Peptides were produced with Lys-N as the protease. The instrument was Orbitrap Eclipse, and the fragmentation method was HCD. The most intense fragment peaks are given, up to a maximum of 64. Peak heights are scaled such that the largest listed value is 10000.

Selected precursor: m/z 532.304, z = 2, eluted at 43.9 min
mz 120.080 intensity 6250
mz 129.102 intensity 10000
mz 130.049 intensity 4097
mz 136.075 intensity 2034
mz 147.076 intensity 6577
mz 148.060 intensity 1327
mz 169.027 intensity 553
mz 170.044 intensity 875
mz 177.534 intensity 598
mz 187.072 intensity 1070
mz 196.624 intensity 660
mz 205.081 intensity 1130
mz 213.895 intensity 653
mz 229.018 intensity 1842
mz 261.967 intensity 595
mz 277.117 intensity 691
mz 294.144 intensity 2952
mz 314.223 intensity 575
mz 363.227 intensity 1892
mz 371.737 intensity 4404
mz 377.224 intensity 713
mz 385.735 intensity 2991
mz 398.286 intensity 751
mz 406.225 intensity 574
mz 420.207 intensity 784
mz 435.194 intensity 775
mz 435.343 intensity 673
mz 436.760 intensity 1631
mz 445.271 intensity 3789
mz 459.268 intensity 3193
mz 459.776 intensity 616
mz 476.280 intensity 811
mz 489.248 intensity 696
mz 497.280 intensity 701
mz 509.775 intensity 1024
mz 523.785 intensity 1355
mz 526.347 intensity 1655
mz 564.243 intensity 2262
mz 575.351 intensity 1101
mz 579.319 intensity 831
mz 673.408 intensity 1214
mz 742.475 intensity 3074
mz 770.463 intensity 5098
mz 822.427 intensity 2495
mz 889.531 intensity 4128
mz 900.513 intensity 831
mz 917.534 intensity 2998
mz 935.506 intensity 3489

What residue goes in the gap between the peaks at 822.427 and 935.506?
The interval measures 113.079 and matches leucine or isoleucine (L/I), residue mass 113.084.

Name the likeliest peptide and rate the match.
KLRQPFFQ (prob. 99%)

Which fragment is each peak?
y1 at 147.08; y2 at 294.14; y6 at 822.43; y7 at 935.51; b3 at 398.29; b4 at 526.35; b6 at 770.46; b6^2 at 385.74; b7 at 917.53; b7^2 at 459.27; y1-NH3 at 130.05; y2-NH3 at 277.12; b6-NH3^2 at 377.22; b7-NH3 at 900.51; a7 at 889.53; parent-NH3^2 at 523.79; imm. F at 120.08

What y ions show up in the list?
y1, y2, y6 and y7.

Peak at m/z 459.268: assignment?
The identity of the m/z 459.268 peak is b7^2: the first 7 residues (KLRQPFF), charge 2+.

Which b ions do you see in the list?
b3, b4, b6 and b7.

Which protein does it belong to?
Protein SET (SET, Q01105), residues 75 to 82 (shared; other genes: 1).